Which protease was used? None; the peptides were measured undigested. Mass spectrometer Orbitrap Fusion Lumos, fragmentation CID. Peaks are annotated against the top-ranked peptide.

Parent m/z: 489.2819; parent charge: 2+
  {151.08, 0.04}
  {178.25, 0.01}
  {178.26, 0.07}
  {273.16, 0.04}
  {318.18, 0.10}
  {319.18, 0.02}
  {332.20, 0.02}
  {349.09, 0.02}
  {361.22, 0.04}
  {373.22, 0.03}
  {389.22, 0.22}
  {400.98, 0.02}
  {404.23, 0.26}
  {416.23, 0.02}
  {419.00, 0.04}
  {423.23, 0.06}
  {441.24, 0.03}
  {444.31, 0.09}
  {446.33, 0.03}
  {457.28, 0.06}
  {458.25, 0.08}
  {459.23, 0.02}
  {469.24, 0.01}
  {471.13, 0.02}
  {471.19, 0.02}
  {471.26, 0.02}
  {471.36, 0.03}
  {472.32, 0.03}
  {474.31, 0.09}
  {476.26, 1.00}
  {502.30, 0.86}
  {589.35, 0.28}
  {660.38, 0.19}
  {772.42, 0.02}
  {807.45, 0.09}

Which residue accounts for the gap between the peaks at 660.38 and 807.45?
The gap amounts to 147.07; the matching residue is phenylalanine (F) at residue mass 147.07.

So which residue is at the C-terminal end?
Arginine, written R.

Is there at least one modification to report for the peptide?
No, none to report.

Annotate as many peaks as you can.
m/z 476.26: y4
m/z 502.30: b5
m/z 589.35: y5
m/z 404.23: y7^2+
m/z 389.22: b4
m/z 660.38: y6
m/z 318.18: b3
m/z 807.45: y7
m/z 474.31: a5
m/z 458.25: y4-H2O
m/z 361.22: a4
m/z 459.23: y4-NH3
m/z 332.20: LFA internal

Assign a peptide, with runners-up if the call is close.
GLFALPFGR
Certainty: very high